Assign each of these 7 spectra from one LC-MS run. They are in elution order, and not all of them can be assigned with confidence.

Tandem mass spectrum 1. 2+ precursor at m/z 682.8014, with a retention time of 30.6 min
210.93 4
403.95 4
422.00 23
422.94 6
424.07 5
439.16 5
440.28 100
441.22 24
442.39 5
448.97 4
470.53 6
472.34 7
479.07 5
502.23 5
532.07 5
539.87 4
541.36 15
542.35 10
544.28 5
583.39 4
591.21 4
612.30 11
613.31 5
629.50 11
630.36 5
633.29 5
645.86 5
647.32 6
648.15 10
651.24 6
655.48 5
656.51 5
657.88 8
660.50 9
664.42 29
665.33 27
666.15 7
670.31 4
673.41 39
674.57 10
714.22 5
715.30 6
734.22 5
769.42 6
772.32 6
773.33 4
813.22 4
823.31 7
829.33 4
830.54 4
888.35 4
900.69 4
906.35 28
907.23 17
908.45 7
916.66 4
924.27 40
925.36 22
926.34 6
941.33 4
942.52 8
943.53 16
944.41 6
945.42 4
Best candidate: EFEEGC[+57.0215]ATPPAR as its M+1 isotope - 99%
Intensity explained: 48%
Cleavages seen: 6 of 11
Observed mass: 1363.588 Da (M+1 peak)
Residues whose order the peaks leave open: E1-F2, P9-R12
Annotation: y4+ (440.28), b8+ (924.27), parent-H2O++ (673.41), b8-H2O+ (906.35), y4+ isotope (441.22), b8+ isotope (925.36), b8-H2O+ isotope (907.23), y5+ (541.36), y6+ (612.30), b7+ (823.31), y7+ (772.32), y6+ isotope (613.31), y10++ (544.28), b6-H2O+ (734.22), y8+ (829.33)

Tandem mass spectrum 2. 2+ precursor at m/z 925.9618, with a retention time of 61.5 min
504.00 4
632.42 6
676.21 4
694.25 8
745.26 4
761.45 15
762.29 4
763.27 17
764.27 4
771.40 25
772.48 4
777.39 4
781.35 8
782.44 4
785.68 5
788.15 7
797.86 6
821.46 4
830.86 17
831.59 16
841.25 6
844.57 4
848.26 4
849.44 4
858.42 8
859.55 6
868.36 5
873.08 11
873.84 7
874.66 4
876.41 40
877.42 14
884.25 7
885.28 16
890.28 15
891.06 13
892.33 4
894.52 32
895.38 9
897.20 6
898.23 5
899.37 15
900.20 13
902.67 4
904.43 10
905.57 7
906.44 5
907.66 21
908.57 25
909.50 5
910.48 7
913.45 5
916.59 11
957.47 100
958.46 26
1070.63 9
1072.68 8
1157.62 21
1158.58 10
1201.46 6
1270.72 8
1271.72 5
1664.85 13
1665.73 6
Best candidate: SQSDYISIPVEGPYKPA - 90%
Precursor error: -0.4 ppm
Intensity explained: 49%
Cleavages seen: 7 of 16
Observed mass: 1849.909 Da
Cleavage: one end was not made by the enzyme
Residues whose order the peaks leave open: S1-Y5, P9-V10, G12-K15, P16-A17
Annotation: y9+ (957.47), b8-H2O+ (876.41), b8+ (894.52), y9+ isotope (958.46), y11+ (1157.62), b7-H2O+ (763.27), y7+ (761.45), b15+ (1664.85), y11+ isotope (1158.58), y10+ (1070.63), b8+ isotope (895.38), y12+ (1270.72), b10-H2O+ (1072.68), b6+ (694.25), b7+ (781.35), y6+ (632.42), b15+ isotope (1665.73), y12+ isotope (1271.72), y7+ isotope (762.29), b6-H2O+ (676.21), b7+ isotope (782.44)

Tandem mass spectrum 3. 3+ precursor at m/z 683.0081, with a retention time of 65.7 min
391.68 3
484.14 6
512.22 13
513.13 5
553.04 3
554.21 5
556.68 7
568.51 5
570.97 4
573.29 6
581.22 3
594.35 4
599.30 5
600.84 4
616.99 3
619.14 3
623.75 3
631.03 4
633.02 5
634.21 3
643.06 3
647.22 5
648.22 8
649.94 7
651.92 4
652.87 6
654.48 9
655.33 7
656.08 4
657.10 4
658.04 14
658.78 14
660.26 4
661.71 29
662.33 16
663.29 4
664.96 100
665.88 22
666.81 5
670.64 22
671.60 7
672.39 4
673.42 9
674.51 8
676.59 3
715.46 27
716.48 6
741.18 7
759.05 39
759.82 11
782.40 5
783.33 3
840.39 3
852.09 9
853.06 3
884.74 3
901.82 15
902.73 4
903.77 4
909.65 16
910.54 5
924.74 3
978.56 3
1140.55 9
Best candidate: EVDWSTPPRPVPEFFSR as its M+1 isotope - 99%
Intensity explained: 38%
Cleavages seen: 7 of 16
Observed mass: 2046.002 Da (M+1 peak)
Residues whose order the peaks leave open: E1-V2, P7-R9, P10-V11, P12-R17
Annotation: y11++ (664.96), y13++ (759.05), y12++ (715.46), y15++ (909.65), b4-H2O+ (512.22), y14++ (852.09), b11++ (633.02), b4-H2O+ isotope (513.13), y6+ (782.40), y8+ (978.56)

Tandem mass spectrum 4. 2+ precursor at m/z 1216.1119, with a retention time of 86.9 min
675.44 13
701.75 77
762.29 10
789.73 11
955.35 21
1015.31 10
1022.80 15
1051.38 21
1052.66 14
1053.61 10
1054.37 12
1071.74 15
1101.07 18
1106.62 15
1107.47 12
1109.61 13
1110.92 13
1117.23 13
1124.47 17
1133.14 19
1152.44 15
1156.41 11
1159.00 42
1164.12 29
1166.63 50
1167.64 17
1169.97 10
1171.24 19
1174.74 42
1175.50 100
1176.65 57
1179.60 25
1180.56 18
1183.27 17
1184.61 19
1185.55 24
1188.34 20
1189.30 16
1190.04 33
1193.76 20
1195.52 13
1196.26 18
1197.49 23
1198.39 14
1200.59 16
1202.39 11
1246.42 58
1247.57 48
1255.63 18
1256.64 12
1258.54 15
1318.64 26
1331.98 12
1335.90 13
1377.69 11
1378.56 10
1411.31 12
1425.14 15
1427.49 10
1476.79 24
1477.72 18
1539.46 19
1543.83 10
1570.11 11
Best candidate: LSELLGLEVVMAPDC[+57.0215]IGEEVEK as its M+1 isotope - 75%
Observed mass: 2430.209 Da (M+1 peak)
Annotation: y10+ (1175.50), y11+ (1246.42), y10+ isotope (1176.65), b11-H2O+ (1166.63), y11+ isotope (1247.57), y21++ (1159.00), b11+ (1184.61), b12+ (1255.63), b11-H2O+ isotope (1167.64), b12+ isotope (1256.64), y12+ (1377.69), b10+ (1053.61), y12+ isotope (1378.56)

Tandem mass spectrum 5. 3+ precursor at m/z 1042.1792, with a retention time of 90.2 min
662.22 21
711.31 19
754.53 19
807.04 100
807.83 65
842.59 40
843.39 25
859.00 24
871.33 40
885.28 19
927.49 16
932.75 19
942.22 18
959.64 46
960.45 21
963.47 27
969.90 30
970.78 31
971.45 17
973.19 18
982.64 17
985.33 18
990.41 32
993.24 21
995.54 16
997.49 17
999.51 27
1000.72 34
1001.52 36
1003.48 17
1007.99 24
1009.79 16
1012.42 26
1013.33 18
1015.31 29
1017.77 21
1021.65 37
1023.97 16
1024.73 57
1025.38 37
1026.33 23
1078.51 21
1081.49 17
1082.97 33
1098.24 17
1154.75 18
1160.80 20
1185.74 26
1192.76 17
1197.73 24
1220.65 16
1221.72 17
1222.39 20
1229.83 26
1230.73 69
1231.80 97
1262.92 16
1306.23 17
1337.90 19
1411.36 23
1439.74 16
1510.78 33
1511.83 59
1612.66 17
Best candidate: ELAQQIADVLTEAGAPC[+57.0215]GINSVC[+57.0215]LYGGTSK as its M+2 isotope - 90%
Intensity explained: 25%
Cleavages seen: 11 of 29
Observed mass: 3123.516 Da (M+2 peak)
Residues whose order the peaks leave open: E1-I6, D8-V9, E12-A13, P16-I19, N20-V22, C23-Y25, G26-K30
Annotation: y15++ (807.04), y17++ (871.33), y16++ (842.59), y20++ (1021.65), b15+ (1510.78), y19++ (970.78), b19++ (969.90), y21++ (1078.51), y8+ (885.28), b25++ (1337.90), b7+ (754.53), b10+ (1081.49), y15+ (1612.66), y24++ (1220.65), b14+ (1439.74)

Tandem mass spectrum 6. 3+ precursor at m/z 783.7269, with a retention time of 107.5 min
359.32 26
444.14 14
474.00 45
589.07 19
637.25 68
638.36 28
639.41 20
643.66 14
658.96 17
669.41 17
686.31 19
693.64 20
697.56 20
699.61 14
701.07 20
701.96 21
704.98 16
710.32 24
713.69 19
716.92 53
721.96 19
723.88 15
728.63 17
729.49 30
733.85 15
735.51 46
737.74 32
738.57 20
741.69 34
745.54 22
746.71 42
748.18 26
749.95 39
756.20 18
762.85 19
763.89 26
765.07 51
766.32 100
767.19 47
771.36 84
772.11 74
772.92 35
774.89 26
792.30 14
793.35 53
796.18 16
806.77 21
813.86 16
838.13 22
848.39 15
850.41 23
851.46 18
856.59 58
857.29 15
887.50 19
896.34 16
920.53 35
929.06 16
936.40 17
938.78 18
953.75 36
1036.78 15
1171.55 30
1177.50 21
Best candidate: DSQILDSLEAVLDVGGVYDPSR as its M+1 isotope - 90%
Intensity explained: 24%
Cleavages seen: 8 of 21
Observed mass: 2348.159 Da (M+1 peak)
Residues whose order the peaks leave open: D1-I4, D6-V11, L12-V14, G16-V17, P20-R22
Annotation: y5+ (637.25), b17++ (856.59), y7+ (793.35), y4+ (474.00), b14++ (749.95), b11+ (1171.55), y5+ isotope (638.36), y3+ (359.32), y8+ (850.41), y11+ (1177.50), y17++ (896.34), b18-H2O++ (929.06), b4+ (444.14)

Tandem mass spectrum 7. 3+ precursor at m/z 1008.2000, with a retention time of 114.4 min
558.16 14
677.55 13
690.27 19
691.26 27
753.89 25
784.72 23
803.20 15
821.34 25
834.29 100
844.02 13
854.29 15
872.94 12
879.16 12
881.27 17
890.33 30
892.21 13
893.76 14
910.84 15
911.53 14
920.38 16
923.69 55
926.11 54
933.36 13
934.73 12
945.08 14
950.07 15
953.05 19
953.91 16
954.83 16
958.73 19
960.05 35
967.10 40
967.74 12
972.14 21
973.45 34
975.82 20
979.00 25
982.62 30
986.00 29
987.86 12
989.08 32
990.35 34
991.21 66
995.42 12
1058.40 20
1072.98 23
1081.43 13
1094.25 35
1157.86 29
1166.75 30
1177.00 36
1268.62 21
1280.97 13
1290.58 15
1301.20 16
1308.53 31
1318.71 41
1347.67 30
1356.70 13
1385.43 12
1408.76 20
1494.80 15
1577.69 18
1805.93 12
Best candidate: ITYADLYQLAGVVAVEVTGGPTIDFVPGR as its M+1 isotope - 60%
Observed mass: 3021.578 Da (M+1 peak)
Annotation: b19-H2O++ (973.45), b12+ (1308.53), b26++ (1347.67), b19++ (982.62), b23++ (1166.75), b23-H2O++ (1157.86), y10+ (1058.40), y6+ (690.27), b15+ (1577.69), y7+ (803.20), b12-H2O+ (1290.58), b16++ (854.29), b18-H2O++ (945.08), b9+ (1081.43), b17+ (1805.93)

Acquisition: Only two runs are present: one labelled as a control and one labelled 'PDSSalt', probably a salt treatment or a different sample type. enzyme=trypsin. Fragmented by CID. The fragment scans are low resolution (about ±0.5 m/z).